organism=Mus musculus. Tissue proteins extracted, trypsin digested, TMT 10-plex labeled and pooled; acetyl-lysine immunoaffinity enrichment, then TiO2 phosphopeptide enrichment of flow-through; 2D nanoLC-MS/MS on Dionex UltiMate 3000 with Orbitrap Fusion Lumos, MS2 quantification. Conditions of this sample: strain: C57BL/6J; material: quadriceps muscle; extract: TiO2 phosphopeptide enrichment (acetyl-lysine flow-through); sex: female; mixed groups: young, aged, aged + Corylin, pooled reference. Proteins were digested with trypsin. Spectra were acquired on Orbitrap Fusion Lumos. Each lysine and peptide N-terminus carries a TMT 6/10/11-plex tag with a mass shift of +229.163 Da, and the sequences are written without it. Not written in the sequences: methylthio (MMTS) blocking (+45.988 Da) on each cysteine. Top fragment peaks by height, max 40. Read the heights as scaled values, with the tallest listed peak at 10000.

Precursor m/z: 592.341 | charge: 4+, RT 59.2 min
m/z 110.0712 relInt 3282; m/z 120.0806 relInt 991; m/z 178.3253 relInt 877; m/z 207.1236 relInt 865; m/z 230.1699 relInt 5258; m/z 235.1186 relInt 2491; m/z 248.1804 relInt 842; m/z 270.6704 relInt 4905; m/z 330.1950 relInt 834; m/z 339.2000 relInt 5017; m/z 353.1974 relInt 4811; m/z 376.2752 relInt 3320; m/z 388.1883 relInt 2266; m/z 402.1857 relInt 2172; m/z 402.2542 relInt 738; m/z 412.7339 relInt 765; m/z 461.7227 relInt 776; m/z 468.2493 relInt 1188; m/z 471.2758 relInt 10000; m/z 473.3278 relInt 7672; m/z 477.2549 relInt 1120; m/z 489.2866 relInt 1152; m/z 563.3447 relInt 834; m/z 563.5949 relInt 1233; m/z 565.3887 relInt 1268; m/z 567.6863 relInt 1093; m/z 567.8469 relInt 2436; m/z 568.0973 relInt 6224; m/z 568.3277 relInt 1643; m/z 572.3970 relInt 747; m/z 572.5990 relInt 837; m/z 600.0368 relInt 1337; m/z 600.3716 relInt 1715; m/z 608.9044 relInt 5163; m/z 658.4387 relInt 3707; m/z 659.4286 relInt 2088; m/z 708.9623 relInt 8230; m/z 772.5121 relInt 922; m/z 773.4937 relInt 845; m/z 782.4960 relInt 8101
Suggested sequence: TAS(ph)PHFTVSKISVPK
Confidence in the match: 0.98
Mods: phosphorylation on S3
Molecular formula: C97[13C]12H180N22[15N]3O30P
Cleavages seen: 13 of 14
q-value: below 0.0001
From protein: Titin (Ttn, A2ASS6)
Organism: Mus musculus
Measured neutral mass: 2365.335 Da
Residues the ladder does not order: T1-A2
Fragment matches: 471.2758 b3-98, 708.9623 y9^2, 782.4960 y10^2, 473.3278 y2, 568.0973 prec-98^4 M+1, 230.1699 tag ion, 608.9044 y7^2, 353.1974 b5-98^2, 658.4387 y8^2, 376.2752 y1, 110.0712 immonium H, 235.1186 internal PH, 567.8469 prec-98^4, 402.1857 b5^2, 659.4286 y4, 600.3716 y12^3 M+1, 568.3277 b4-98, 600.0368 y12^3, 565.3887 y6^2, 477.2549 b7-98^2, 567.6863 y11^3, 120.0806 immonium F, 772.5121 y5, 207.1236 internal PH-28, 773.4937 y10-18^2, 572.3970 y3, 402.2542 b2